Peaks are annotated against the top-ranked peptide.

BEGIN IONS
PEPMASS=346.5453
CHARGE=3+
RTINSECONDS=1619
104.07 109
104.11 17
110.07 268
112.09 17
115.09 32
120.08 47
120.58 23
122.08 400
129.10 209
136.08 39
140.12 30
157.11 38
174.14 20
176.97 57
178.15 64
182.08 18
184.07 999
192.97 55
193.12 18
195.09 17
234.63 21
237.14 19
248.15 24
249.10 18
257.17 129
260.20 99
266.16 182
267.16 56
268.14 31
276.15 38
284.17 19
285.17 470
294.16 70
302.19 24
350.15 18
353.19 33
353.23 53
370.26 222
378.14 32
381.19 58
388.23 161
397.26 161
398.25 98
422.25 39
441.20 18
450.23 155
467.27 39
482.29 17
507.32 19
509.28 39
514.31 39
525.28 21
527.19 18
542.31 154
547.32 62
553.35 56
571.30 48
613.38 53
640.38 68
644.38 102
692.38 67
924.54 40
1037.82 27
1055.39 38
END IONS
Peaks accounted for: 260.20 -> y2, 397.26 -> y3, 553.35 -> y5, 640.38 -> y6, 285.17 -> b2, 398.25 -> b3, 542.31 -> b5, 267.16 -> b2-H2O, 268.14 -> b2-NH3, 467.27 -> b4-H2O, 234.63 -> b4-NH3(2+), 525.28 -> b5-NH3, 257.17 -> a2, 370.26 -> a3, 514.31 -> a5, 294.16 -> int. GVH, 381.19 -> int. SGVH, 422.25 -> int. GVHK, 110.07 -> Imm-H, 112.09 -> Imm-R-NH3
Candidates:
* RQISGVHKL 0.99
Calculated monoisotopic mass: 1036.6142 Da | Error: -0.1 ppm | Intensity explained: 38% | Bonds covered: 6 of 8 | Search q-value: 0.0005 | Measured neutral mass: 1036.614 Da

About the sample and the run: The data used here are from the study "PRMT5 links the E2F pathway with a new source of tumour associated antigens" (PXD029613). This sample is of Homo sapiens origin. Experimental condition: strain: HCT116; material: colon cancer cells. No digest: the peptides were measured without adding a protease. Instrument = Orbitrap Fusion Lumos.